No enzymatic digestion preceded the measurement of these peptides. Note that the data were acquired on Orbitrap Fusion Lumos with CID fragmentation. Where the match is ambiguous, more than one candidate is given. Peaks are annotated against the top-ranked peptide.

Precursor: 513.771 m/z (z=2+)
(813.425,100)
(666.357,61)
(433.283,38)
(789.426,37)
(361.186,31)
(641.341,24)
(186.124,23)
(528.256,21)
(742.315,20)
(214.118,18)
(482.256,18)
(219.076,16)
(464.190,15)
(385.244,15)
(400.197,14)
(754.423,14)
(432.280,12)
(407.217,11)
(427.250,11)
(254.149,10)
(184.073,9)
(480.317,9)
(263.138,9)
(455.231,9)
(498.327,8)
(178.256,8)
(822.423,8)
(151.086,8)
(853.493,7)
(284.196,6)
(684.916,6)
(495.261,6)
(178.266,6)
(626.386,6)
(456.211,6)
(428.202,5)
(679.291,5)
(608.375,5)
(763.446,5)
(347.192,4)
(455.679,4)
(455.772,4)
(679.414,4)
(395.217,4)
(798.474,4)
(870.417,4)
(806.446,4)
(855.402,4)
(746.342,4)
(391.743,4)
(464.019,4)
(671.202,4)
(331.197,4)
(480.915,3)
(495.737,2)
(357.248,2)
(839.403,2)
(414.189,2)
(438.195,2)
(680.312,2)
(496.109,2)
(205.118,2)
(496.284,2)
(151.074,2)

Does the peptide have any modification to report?
The answer is no.

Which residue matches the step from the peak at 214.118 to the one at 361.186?
The gap is 147.068, which matches phenylalanine (F), residue mass 147.068.

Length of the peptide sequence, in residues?
9 residues.

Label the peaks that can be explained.
186.124 a2+, 205.118 y2+, 214.118 b2+, 361.186 b3+, 407.217 y7++, 455.231 b8++, 666.357 y6+, 813.425 y7+, 822.423 b7+

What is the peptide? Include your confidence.
* NVFPNHISV (fairly high, 95%)

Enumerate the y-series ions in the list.
y2, y6 and y7.